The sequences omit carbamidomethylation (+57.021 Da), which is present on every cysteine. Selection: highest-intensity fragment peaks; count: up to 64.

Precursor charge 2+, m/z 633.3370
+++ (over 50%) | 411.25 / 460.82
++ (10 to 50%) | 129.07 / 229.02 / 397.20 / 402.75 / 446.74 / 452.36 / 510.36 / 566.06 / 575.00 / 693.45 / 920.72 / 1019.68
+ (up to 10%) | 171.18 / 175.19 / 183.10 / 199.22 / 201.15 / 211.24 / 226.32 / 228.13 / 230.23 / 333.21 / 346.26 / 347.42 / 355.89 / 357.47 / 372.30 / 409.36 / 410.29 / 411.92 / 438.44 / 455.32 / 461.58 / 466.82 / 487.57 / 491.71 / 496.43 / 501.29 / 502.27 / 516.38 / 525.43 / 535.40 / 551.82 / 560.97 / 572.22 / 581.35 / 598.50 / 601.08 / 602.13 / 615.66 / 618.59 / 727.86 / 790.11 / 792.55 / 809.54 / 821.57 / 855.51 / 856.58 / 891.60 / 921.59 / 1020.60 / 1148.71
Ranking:
  KPACHVQVVEV [near certain, 98%]
Chemical formula: C55H92N16O16S
Precursor mass error: -0.3 ppm
Share of listed intensity explained: 52%
Observed mass: 1264.659 Da
Residues whose order the peaks leave open: K1-P2, A3-C4, H5-V6
Marked peaks: 346.26 -> y3, 809.54 -> y7, 226.32 -> b2, 693.45 -> b6, 821.57 -> b7, 411.25 -> b7++, 920.72 -> b8, 460.82 -> b8++, 1019.68 -> b9, 510.36 -> b9++, 1148.71 -> b10, 575.00 -> b10++, 792.55 -> y7-NH3, 566.06 -> b10-H2O++, 921.59 -> b8 isotope, 1020.60 -> b9 isotope

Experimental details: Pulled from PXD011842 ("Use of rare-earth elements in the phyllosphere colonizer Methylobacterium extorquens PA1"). The sample is from Methylorubrum extorquens PA1. Conditions of this sample: strain: PA1; material: bacterial cells. The digest was prepared with trypsin. Which instrument and fragmentation? Orbitrap Fusion and HCD. Fragment tolerance: 0.5 m/z.